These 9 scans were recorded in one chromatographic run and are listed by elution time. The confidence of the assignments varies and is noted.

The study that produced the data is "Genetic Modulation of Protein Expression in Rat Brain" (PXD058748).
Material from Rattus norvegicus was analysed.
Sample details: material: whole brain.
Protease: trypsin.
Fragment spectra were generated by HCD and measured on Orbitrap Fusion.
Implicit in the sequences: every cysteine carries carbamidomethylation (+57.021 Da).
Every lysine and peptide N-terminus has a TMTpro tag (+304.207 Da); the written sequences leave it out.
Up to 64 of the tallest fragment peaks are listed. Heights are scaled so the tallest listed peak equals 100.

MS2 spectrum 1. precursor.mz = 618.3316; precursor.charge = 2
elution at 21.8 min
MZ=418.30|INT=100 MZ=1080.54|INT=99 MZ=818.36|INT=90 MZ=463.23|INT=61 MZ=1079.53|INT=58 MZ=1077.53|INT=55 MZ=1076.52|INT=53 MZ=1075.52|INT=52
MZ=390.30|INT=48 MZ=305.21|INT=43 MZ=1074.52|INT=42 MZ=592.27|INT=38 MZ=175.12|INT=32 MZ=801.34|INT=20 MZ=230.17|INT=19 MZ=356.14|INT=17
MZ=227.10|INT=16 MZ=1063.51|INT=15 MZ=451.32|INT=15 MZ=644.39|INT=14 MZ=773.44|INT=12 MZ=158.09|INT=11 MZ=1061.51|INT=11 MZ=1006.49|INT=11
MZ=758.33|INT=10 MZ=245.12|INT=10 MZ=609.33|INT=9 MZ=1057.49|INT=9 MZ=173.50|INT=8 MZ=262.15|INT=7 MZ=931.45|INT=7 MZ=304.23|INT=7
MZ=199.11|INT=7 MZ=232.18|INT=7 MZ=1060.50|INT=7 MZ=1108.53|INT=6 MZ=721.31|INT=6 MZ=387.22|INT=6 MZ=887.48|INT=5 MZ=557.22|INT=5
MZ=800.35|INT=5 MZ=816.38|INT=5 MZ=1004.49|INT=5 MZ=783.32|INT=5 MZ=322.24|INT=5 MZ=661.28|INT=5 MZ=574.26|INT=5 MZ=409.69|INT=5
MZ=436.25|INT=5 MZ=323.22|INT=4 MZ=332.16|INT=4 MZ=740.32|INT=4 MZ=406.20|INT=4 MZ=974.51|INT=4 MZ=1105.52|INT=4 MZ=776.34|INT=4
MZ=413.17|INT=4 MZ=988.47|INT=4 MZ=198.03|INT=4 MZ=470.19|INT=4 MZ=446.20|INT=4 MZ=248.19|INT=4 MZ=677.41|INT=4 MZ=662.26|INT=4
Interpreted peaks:
175.12 → y1 +R
262.15 → y2 +S
406.20 → y4 +GS
463.23 → y5 +G
592.27 → y6 +E
721.31 → y7 +E
818.36 → y8 +P
409.69 → y8(2+)
418.30 → b1 +L
644.39 → b3 +PE
773.44 → b4 +E
887.48 → b6 +GG
974.51 → b7 +S
158.09 → y1-NH3
245.12 → y2-NH3
332.16 → y3-NH3
446.20 → y5-NH3
574.26 → y6-H2O
800.35 → y8-H2O
801.34 → y8-NH3
390.30 → a1
609.33 → precursor-H2O(2+)
199.11 → internal-PE-CO
227.10 → internal-PE
356.14 → internal-PEE
413.17 → internal-PEEG
470.19 → internal-PEEGG
557.22 → internal-PEEGGS
305.21 → tag ion
Candidate: LPEEGGSSR [very strong]
Chemical formula: C45[13C]7H87N13[15N]2O19 | Intensity explained: 51% | Protein: Receptor-type tyrosine-protein phosphatase-like N (Ptprn, Q63259) | Position in protein: 299-307

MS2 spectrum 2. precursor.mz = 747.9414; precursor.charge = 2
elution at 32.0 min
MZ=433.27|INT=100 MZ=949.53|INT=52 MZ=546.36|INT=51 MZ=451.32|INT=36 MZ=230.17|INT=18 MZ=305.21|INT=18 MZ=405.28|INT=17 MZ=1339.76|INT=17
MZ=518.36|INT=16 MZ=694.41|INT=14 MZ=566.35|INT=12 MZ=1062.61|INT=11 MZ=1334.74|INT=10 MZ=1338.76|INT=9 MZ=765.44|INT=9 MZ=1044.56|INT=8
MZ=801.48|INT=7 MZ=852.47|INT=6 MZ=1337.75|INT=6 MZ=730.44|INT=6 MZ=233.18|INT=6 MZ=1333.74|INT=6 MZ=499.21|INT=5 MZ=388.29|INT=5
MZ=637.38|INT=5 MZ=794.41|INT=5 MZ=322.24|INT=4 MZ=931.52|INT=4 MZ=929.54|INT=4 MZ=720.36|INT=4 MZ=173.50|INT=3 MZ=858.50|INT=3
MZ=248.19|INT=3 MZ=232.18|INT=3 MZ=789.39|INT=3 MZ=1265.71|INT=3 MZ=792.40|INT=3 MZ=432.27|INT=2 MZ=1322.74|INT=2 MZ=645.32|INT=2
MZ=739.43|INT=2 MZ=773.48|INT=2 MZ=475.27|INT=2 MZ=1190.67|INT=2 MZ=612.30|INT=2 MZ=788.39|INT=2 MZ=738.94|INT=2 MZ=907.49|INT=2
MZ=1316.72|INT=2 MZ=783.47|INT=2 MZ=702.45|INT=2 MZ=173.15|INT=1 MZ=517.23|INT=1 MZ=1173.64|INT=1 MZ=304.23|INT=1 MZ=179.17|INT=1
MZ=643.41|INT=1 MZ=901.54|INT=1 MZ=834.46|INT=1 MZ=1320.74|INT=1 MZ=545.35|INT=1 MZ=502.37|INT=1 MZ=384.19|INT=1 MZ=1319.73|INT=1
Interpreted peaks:
451.32 → y1 +K
566.35 → y2 +D
637.38 → y3 +A
694.41 → y4 +G
765.44 → y5 +A
852.47 → y6 +S
949.53 → y7 +P
475.27 → y7(2+)
1062.61 → y8 +L
433.27 → b1 +Q
546.36 → b2 +L
643.41 → b3 +P
730.44 → b4 +S
801.48 → b5 +A
858.50 → b6 +G
929.54 → b7 +A
1044.56 → b8 +D
834.46 → y6-H2O
931.52 → y7-H2O
783.47 → b5-H2O
405.28 → a1
518.36 → a2
702.45 → a4
773.48 → a5
901.54 → a7
738.94 → precursor-H2O(2+)
739.43 → precursor-NH3(2+)
384.19 → internal-PSAGA
499.21 → internal-PSAGAD
305.21 → tag ion
Candidate: QLPSAGADK [very strong]
Chemical formula: C53[13C]14H113N13[15N]4O20 | Intensity explained: 75% | Protein: Alpha-endosulfine (Ensa, P60841) | Position in protein: 81-89

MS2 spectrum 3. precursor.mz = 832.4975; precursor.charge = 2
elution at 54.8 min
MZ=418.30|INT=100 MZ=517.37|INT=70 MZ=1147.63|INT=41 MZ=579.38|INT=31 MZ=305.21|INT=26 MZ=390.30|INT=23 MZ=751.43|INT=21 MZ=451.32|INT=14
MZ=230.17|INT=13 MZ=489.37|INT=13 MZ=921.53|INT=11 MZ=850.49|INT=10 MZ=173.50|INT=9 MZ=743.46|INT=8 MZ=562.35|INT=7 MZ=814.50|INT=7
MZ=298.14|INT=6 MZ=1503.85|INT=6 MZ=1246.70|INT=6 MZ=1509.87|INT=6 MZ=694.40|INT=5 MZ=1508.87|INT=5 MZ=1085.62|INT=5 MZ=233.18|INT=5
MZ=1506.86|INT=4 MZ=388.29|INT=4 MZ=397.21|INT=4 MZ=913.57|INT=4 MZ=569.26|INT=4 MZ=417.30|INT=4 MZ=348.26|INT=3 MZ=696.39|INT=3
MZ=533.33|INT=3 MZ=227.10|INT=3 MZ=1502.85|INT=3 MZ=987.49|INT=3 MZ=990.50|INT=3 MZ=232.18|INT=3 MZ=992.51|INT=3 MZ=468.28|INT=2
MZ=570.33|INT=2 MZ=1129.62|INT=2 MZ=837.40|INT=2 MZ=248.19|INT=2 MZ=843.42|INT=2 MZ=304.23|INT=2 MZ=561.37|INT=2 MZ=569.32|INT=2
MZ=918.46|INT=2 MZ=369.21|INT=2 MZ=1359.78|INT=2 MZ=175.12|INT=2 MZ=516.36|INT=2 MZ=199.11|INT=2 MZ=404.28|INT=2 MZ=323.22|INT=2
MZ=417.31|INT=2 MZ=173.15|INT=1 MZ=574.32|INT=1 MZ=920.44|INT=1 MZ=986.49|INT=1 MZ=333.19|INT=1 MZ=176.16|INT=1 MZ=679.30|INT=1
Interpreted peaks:
451.32 → y1 +K
579.38 → y2 +Q
694.40 → y3 +D
751.43 → y4 +G
850.49 → y5 +V
921.53 → y6 +A
1147.63 → y8 +PE
574.32 → y8(2+)
1246.70 → y9 +V
418.30 → b1 +L
517.37 → b2 +V
743.46 → b4 +PE
814.50 → b5 +A
913.57 → b6 +V
1085.62 → b8 +GD
561.37 → y2-H2O
562.35 → y2-NH3
1129.62 → y8-H2O
390.30 → a1
489.37 → a2
199.11 → internal-PE-CO
227.10 → internal-PE
298.14 → internal-PEA
397.21 → internal-VPEA
569.26 → internal-PEAVGD
305.21 → tag ion
Candidate: LVPEAVGDQK [very strong]
Chemical formula: C62[13C]14H128N14[15N]4O22 | Intensity explained: 79%

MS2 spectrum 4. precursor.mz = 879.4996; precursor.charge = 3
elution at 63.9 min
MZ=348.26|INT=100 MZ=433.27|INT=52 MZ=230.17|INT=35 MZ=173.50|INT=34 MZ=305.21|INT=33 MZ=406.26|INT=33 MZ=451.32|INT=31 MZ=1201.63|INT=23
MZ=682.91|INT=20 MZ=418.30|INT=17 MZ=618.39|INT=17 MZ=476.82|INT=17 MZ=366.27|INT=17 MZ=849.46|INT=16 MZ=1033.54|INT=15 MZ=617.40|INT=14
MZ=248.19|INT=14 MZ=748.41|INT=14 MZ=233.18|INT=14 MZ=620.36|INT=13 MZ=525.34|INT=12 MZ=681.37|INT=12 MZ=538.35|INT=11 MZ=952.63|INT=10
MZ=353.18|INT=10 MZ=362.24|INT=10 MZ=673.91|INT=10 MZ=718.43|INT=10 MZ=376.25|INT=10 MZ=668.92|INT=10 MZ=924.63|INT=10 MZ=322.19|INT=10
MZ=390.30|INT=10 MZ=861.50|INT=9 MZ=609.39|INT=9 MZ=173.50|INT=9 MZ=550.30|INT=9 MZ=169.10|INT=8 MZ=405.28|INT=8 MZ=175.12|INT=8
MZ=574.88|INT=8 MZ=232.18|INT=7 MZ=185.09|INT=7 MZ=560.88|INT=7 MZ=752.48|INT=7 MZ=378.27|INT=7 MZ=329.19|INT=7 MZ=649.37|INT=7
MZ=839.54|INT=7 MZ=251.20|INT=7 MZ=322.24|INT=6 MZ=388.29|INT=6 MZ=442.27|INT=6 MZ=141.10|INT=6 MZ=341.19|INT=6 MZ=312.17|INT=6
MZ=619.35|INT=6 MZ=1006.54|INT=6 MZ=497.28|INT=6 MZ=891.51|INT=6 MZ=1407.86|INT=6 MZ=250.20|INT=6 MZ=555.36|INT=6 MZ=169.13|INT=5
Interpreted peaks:
175.12 → y1 +R
329.19 → y3 +PG
497.28 → y5 +PA
681.37 → y7 +PS
341.19 → y7(2+)
849.46 → y9 +PA
1033.54 → y11 +PS
1201.63 → y13 +PA
839.54 → b5
952.63 → b6 +L
476.82 → b6(2+)
525.34 → b7(2+) +P
574.88 → b8(2+) +V
618.39 → b9(2+) +S
682.91 → b10(2+) +E
718.43 → b11(2+) +A
312.17 → y3-NH3
609.39 → b9-H2O(2+)
673.91 → b10-H2O(2+)
924.63 → a6
353.18 → internal-PAPS
305.21 → tag ion
Candidate: RPLPALPVSEAPAPSPAPSPAPGR [very strong]
Chemical formula: C113[13C]7H195N31[15N]2O33 | Intensity explained: 31% | Protein: Embryonal Fyn-associated substrate (Efs, B1WBZ1) | Position in protein: 305-328

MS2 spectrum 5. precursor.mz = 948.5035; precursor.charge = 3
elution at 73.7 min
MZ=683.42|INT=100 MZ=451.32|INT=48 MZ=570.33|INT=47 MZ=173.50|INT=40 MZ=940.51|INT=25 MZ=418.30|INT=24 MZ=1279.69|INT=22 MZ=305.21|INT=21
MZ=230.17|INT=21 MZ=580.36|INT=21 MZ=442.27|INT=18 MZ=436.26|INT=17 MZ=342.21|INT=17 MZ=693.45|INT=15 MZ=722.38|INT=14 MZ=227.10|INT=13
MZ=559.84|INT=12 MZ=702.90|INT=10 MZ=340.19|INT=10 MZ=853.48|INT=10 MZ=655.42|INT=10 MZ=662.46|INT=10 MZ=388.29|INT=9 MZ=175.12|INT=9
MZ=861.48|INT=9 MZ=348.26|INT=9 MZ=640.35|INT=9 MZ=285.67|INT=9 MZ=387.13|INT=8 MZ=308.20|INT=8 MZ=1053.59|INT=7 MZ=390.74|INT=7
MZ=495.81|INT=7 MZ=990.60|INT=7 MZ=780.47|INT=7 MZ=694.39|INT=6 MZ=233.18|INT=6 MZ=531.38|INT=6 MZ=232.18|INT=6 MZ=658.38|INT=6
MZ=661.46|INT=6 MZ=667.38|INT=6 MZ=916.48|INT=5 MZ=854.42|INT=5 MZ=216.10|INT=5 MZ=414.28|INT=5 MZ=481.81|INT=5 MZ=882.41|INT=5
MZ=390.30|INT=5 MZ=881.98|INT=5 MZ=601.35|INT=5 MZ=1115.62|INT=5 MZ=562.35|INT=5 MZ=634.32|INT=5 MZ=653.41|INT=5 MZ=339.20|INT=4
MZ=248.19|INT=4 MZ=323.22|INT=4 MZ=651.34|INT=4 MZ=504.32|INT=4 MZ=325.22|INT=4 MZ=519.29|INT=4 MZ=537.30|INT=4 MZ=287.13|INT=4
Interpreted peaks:
451.32 → y1 +K
580.36 → y2 +E
693.45 → y3 +L
853.48 → y4 +C
940.51 → y5 +S
1053.59 → y6 +L
1279.69 → y8 +PE
640.35 → y8(2+)
442.27 → b1 +H
570.33 → b2 +Q
285.67 → b2(2+)
683.42 → b3 +L
342.21 → b3(2+)
780.47 → b4 +P
390.74 → b4(2+)
990.60 → b6 +PL
495.81 → b6(2+)
559.84 → b7(2+) +Q
667.38 → b9(2+) +TN
702.90 → b10(2+) +A
562.35 → y2-H2O
854.42 → y12-H2O(2+)
601.35 → b8-H2O(2+)
658.38 → b9-H2O(2+)
694.39 → b10-NH3(2+)
414.28 → a1
655.42 → a3
216.10 → internal-TN
227.10 → internal-PE
287.13 → internal-TNA
308.20 → internal-LPP
339.20 → internal-QLP
340.19 → internal-PEL
387.13 → internal-CPE
436.26 → internal-QLPP
537.30 → internal-PPLQT
651.34 → internal-PPLQTN
305.21 → tag ion
Candidate: HQLPPLQTNACPELSCLEK [very strong]
Chemical formula: C111[13C]14H205N29[15N]4O37S2 | Intensity explained: 71% | Protein: Protein HEXIM1 (Hexim1, Q5M9G1) | Position in protein: 69-87

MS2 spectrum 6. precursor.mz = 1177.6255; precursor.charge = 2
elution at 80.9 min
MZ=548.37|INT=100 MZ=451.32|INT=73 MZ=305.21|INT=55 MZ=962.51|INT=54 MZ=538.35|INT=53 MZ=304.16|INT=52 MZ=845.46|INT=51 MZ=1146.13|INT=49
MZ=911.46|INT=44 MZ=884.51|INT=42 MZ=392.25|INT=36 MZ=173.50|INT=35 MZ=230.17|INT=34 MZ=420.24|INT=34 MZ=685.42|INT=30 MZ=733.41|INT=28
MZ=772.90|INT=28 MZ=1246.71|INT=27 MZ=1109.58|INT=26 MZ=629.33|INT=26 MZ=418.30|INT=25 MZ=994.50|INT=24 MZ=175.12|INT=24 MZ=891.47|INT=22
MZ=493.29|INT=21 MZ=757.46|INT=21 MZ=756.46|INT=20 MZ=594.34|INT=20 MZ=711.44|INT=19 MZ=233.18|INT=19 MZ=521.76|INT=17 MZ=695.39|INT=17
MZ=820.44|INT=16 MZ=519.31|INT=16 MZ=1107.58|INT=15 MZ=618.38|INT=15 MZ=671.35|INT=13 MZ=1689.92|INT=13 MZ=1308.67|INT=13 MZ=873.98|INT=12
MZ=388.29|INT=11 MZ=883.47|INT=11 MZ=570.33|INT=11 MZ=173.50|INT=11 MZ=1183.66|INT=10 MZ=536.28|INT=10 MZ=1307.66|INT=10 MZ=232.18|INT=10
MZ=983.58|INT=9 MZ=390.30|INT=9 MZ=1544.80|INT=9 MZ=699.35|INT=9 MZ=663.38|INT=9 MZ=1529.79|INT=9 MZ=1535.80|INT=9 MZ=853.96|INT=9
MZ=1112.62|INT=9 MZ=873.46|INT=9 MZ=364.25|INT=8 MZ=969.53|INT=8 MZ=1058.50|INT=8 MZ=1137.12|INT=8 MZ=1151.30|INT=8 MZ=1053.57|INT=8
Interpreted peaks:
451.32 → y1 +K
538.35 → y2 +S
685.42 → y3 +F
756.46 → y4 +A
884.51 → y6 +GA
983.58 → y7 +V
1112.62 → y8 +E
1183.66 → y9 +A
392.25 → b1 +S
493.29 → b2 +T
594.34 → b3 +T
695.39 → b4 +T
911.46 → b6 +TD
1058.50 → b7 +M[+15.9949]
994.50 → b7-CH4SO
1107.58 → b8-CH4SO
1307.66 → b10-CH4SO
364.25 → a1
883.47 → a6
305.21 → tag ion
1308.67 → b10-CH4SO+i
Candidate: STTTTDM[+15.9949]IAEVGAAFSK [very strong]
Chemical formula: C89[13C]14H170N20[15N]4O35S | Intensity explained: 36%

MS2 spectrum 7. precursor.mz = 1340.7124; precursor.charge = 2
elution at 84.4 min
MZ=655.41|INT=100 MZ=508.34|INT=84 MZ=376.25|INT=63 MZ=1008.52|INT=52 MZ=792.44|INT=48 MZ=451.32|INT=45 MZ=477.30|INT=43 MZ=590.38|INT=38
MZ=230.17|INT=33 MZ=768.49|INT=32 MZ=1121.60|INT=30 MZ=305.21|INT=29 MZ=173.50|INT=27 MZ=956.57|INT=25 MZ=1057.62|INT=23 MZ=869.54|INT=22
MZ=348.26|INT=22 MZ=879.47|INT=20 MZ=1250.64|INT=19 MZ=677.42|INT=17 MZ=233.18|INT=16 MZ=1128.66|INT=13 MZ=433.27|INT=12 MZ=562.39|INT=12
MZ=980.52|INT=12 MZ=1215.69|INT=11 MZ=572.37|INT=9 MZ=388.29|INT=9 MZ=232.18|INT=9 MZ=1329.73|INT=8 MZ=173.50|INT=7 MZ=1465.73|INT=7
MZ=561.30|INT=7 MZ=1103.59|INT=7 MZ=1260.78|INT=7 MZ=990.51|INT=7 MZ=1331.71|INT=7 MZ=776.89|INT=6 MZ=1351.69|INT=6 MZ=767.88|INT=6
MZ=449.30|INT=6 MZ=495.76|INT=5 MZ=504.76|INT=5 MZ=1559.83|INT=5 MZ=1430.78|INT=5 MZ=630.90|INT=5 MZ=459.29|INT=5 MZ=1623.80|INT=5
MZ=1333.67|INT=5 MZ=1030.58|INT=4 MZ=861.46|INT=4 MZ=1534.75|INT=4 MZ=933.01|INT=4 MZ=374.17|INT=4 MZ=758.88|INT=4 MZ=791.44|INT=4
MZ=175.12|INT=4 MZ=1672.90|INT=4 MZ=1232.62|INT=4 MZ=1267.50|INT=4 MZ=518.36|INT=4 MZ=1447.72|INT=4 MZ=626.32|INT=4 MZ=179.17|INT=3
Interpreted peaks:
451.32 → y1 +K
508.34 → y2 +G
655.41 → y3 +F
768.49 → y4 +I
869.54 → y5 +T
956.57 → y6 +S
1057.62 → y7 +T
1128.66 → y8 +A
1215.69 → y9 +S
1329.73 → y10 +N
1430.78 → y11 +T
1559.83 → y12 +E
1672.90 → y13 +I
376.25 → b1 +A
477.30 → b2 +T
590.38 → b3 +L
677.42 → b4 +S
792.44 → b5 +D
879.47 → b6 +S
1008.52 → b7 +E
1121.60 → b8 +I
1250.64 → b9 +E
1351.69 → b10 +T
1465.73 → b11 +N
1623.80 → b13 +SA
459.29 → b2-H2O
572.37 → b3-H2O
861.46 → b6-H2O
990.51 → b7-H2O
1103.59 → b8-H2O
1232.62 → b9-H2O
1333.67 → b10-H2O
1447.72 → b11-H2O
1534.75 → b12-H2O
348.26 → a1
449.30 → a2
562.39 → a3
980.52 → a7
1331.71 → precursor-H2O(2+)
374.17 → internal-TNSA
305.21 → tag ion
Candidate: ATLSDSEIETNSATSTIFGK [very strong]
Chemical formula: C103[13C]14H192N24[15N]4O42 | Intensity explained: 82% | Protein: MAP kinase-activating death domain protein (Madd, O08873) | Position in protein: 1193-1212

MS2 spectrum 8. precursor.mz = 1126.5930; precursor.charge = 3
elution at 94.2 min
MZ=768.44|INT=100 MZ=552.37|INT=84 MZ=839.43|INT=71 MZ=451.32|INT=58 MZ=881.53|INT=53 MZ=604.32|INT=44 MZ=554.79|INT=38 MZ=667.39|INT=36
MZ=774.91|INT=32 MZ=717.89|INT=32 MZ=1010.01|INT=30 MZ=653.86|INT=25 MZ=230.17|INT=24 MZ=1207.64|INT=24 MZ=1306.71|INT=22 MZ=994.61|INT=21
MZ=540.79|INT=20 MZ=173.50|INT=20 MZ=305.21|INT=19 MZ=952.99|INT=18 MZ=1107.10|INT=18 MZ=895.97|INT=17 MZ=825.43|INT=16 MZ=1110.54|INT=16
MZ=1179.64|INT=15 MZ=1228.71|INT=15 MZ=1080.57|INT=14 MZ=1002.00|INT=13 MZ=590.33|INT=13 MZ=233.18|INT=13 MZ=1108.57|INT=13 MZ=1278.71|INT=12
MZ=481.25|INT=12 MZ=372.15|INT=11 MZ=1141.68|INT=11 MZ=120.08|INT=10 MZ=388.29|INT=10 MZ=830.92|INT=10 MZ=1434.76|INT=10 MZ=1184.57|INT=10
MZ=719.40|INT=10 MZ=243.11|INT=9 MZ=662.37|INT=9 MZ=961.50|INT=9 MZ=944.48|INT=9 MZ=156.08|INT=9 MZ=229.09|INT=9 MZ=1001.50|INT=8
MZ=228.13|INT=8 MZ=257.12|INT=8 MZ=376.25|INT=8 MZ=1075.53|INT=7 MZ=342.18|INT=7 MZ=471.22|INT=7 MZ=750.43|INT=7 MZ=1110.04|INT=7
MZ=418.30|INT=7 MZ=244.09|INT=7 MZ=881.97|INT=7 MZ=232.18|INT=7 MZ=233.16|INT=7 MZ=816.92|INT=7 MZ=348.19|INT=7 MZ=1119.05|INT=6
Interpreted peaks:
451.32 → y1 +K
552.37 → y2 +T
667.39 → y3 +D
768.44 → y4 +T
881.53 → y5 +I
994.61 → y6 +L
1141.68 → y7 +F
1228.71 → y8 +S
719.40 → b3 +REE
961.50 → b5 +QN
481.25 → b5(2+)
1108.57 → b6 +F
554.79 → b6(2+)
1207.64 → b7 +V
604.32 → b7(2+)
1306.71 → b8 +V
653.86 → b8(2+)
1434.76 → b9 +Q
717.89 → b9(2+)
774.91 → b10(2+) +N
839.43 → b11(2+) +E
895.97 → b12(2+) +I
952.99 → b13(2+) +N
1010.01 → b14(2+) +N
1075.53 → b15(2+) +M
1119.05 → b16(2+) +S
750.43 → y4-H2O
944.48 → b5-NH3
830.92 → b11-NH3(2+)
1001.50 → b14-NH3(2+)
1110.04 → b16-H2O(2+)
1110.54 → b16-NH3(2+)
1080.57 → a6
1179.64 → a7
1278.71 → a8
228.13 → internal-VQ
229.09 → internal-NN
243.11 → internal-QN
244.09 → internal-NE
342.18 → internal-VQN
348.19 → internal-SFL
372.15 → internal-EQN
471.22 → internal-VQNE
120.08 → immonium F
305.21 → tag ion
1002.00 → b14-NH3(2+)+i
Candidate: REEQNFVVQNEINNMSFLITDTK [very strong]
Chemical formula: C135[13C]14H239N35[15N]4O47S | Intensity explained: 83% | Protein: Ryanodine receptor 2 (Ryr2, B0LPN4) | Position in protein: 3406-3428

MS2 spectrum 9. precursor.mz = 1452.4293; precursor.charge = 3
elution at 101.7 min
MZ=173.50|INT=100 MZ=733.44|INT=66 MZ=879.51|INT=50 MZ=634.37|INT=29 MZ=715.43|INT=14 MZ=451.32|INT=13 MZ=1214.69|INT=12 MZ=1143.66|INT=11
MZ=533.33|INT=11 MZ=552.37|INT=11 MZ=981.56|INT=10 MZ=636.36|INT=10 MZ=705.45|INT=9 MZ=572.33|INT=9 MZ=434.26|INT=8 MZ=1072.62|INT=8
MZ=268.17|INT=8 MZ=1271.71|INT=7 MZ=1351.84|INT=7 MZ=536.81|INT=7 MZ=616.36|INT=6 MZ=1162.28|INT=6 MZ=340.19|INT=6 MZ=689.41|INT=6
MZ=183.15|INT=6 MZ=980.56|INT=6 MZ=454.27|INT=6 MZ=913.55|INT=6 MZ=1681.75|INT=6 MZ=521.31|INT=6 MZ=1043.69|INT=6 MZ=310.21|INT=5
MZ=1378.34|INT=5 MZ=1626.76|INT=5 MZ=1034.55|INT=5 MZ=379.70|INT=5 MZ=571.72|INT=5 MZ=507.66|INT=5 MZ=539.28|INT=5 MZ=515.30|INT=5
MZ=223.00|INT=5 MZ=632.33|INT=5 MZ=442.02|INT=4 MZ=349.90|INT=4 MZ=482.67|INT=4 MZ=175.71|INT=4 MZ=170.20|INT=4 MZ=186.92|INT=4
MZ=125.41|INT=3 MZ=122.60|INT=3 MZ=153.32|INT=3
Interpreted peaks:
451.32 → y1 +K
552.37 → y2 +T
879.51 → y5 +PTE
980.56 → y6 +T
434.26 → b1 +E
533.33 → b2 +V
634.37 → b3 +T
733.44 → b4 +V
1072.62 → b7 +PLE
1143.66 → b8 +A
1214.69 → b9 +A
1271.71 → b10 +G
616.36 → b3-H2O
715.43 → b4-H2O
705.45 → a4
268.17 → internal-GPL
310.21 → internal-VPL
340.19 → internal-PLE
539.28 → internal-PLEAAG
Candidate: EVTVPLEAAGPLVSDMTAILETEM[+15.9949]TLGGGTATPTETK [weak] / EVTVPLEAAGPLVSDM[+15.9949]TAILETEMTLGGGTATPTETK [weak]
Localization is not certain.
Protein: Microtubule-associated protein 4 (Map4, Q5M7W5) | Position in protein: 434-470